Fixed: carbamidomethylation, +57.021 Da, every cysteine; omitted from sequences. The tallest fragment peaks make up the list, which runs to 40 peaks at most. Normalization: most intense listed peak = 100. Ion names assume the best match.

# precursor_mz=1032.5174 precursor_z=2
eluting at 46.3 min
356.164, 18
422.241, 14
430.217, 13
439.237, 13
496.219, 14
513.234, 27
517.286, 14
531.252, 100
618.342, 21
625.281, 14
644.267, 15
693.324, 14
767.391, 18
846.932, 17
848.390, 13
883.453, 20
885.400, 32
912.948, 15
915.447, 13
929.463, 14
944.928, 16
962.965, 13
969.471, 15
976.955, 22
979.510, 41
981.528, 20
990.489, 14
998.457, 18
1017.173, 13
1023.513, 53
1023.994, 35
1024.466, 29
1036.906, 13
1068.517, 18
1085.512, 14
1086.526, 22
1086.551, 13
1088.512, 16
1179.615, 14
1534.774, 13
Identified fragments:
* 618.34 = y5
* 979.51 = y8
* 1179.62 = y10
* 767.39 = y13^2
* 531.25 = b5
* 885.40 = b8
* 1085.51 = b10
* 356.16 = b3-17
* 513.23 = b5-18
* 1023.51 = precursor-18^2
* 1023.99 = precursor-17^2
Leading candidate: LQMGTPQESLPTYTQTLR (60%) or other (40%)
Neutral mass: 2063.020 Da

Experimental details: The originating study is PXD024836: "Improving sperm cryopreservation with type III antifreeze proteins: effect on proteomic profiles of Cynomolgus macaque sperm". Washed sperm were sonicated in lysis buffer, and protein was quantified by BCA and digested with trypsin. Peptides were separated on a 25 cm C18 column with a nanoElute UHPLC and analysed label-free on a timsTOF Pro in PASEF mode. Digestion of the proteins employed trypsin. The peptides were measured on timsTOF Pro.